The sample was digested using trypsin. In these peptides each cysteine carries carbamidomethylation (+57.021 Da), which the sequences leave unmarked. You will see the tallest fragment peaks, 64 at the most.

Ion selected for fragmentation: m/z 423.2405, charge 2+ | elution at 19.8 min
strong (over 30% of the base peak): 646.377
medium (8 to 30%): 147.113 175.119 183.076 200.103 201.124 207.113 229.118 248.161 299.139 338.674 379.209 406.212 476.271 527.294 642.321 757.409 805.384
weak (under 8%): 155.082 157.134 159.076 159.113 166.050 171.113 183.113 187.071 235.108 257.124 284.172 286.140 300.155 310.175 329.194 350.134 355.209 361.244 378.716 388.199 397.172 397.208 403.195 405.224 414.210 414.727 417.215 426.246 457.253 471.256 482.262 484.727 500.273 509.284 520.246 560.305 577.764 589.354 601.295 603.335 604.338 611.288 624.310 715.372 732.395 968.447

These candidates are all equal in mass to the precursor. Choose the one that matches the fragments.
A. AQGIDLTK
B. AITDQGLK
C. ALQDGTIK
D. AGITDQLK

Answer: A
b and y ions matched in the spectrum: 8 for A, 2 for B, 2 for C and 2 for D.

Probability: 0.99
Fragment ions: 147.113 y1; 248.161 y2; 361.244 y3; 476.271 y4; 589.354 y5; 646.377 y6; 200.103 b2; 257.124 b3; 757.409 y7-17; 378.716 y7-18^2; 379.209 y7-17^2; 183.076 b2-17; 414.727 prec-17^2; 171.113 GI internal; 201.124 ID-28 internal; 229.118 ID internal; 286.140 GID internal